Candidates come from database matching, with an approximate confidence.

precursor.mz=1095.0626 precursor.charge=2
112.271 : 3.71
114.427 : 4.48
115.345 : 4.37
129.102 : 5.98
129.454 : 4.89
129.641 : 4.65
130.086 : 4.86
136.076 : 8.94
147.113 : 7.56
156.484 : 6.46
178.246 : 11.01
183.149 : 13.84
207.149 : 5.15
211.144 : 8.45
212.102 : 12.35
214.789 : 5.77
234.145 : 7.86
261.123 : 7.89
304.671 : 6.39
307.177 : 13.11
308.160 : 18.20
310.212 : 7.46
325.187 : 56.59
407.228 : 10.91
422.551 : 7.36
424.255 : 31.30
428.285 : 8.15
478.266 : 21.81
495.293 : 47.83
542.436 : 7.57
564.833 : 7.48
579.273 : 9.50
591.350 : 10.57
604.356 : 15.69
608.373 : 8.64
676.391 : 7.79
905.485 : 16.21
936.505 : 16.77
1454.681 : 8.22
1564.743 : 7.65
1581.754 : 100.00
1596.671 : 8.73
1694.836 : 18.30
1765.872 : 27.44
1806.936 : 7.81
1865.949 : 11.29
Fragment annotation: 129.10 = y1-18 | 130.09 = y1-17 | 147.11 = y1 | 183.15 = PI-28 internal | 211.14 = PI internal | 212.10 = b2 | 307.18 = b3-18 | 308.16 = b3-17 | 310.21 = PIV internal | 325.19 = b3 | 407.23 = b4-17 | 424.26 = b4 | 478.27 = b5-17 | 495.29 = b5 | 591.35 = b6-17 | 604.36 = y4 | 608.37 = b6 | 905.49 = y7 | 1581.75 = y13 | 1694.84 = y14 | 1765.87 = y15
Sequence: NPIVALPETFSDVSDRW(ox)VK
Confidence in the match: tentative
Other candidates: none

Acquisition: Source organism: Prevotella intermedia ATCC 25611 = DSM 20706. Recorded for this sample: strain: ATCC 25611; medium: brain-heart infusion and tryptic soy broth with hemin, vitamin K and cysteine; time: 24 h growth. Digested with trypsin. Spectra from Orbitrap Fusion Lumos.